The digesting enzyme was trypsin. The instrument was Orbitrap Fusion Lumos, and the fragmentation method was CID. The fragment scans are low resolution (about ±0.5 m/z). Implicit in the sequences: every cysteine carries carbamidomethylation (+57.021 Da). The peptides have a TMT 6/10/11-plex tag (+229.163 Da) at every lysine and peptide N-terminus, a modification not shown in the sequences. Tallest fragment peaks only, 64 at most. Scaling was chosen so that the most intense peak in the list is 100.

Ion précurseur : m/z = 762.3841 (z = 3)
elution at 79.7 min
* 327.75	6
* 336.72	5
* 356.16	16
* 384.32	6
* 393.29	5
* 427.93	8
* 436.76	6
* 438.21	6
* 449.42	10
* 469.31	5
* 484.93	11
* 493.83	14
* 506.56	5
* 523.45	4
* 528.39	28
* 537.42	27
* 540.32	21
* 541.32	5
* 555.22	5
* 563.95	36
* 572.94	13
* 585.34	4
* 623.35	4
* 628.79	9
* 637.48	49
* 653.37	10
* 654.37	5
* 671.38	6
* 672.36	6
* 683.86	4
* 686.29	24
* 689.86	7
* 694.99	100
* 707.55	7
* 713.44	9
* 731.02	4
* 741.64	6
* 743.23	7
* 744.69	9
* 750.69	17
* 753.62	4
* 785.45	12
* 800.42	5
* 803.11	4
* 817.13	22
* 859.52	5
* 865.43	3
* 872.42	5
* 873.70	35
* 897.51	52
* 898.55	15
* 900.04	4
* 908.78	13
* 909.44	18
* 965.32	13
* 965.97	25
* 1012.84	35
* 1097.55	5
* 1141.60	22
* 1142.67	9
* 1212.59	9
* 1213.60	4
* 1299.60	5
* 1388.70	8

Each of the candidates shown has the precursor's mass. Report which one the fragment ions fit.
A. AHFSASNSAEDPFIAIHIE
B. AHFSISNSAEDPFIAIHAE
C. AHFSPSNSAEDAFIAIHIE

B, i.e. AHFSISNSAEDPFIAIHAE.

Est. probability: 99%
Ions assigned: 694.99: b11²⁺; 897.51: y8; 637.48: b10²⁺; 563.95: b9-H2O²⁺; 873.70: b14²⁺; 537.42: b8²⁺; 965.97: b16²⁺; 1141.60: y10; 817.13: b13²⁺; 540.32: y5; 909.44: b15²⁺; 750.69: y14²⁺; 356.16: y3; 898.55: y8 iso1; 493.83: b7²⁺; 572.94: b9²⁺; 785.45: b5; 484.93: b7-H2O²⁺; 449.42: y8²⁺; 653.37: y6; 628.79: b10-NH3²⁺ or b10-H2O²⁺; 1212.59: y11; 1142.67: y10 iso1; 713.44: b18³⁺; 1388.70: b11; 707.55: y13²⁺; 672.36: b4; 436.76: b6²⁺; 438.21: b2; 393.29: b5²⁺; 336.72: b4²⁺; 1299.60: y12; 800.42: y7; 469.31: y4; 872.42: b6; 541.32: y5 iso1; 1213.60: y11 iso1; 900.04: b15-H2O²⁺; 585.34: b3